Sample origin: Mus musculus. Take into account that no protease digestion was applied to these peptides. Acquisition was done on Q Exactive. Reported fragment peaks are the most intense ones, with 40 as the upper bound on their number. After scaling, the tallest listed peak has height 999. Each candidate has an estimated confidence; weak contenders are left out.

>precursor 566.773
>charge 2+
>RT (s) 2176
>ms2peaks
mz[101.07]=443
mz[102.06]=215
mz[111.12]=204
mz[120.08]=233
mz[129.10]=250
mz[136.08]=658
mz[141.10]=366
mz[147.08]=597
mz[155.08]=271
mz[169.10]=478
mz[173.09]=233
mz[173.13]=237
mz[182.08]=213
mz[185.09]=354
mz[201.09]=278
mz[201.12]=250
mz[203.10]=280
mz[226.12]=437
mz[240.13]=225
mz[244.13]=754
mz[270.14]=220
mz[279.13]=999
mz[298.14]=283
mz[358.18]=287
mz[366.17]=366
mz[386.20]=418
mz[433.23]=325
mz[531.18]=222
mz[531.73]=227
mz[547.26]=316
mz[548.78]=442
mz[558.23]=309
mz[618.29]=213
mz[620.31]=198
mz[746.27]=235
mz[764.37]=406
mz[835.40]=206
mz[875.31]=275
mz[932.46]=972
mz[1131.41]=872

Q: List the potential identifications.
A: [+42.0106]-SAPAGSPHPAAGA (firm, 99%)

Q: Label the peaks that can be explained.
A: [(102.06, "a1"), (147.08, "y2"), (173.09, "a2"), (201.09, "b2"), (226.12, "int PAG"), (240.13, "int APA"), (270.14, "a3"), (298.14, "b3"), (386.20, "y5"), (547.26, "int PAGSPH"), (620.31, "y7"), (764.37, "y9"), (835.40, "y10"), (932.46, "y11")]

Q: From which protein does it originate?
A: SEC24 homolog B, COPII coat complex component (Sec24b, Q80ZX0), residues 2 to 14.

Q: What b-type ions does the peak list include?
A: b2 and b3.

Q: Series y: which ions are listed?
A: y2, y5, y7, y9, y10 and y11.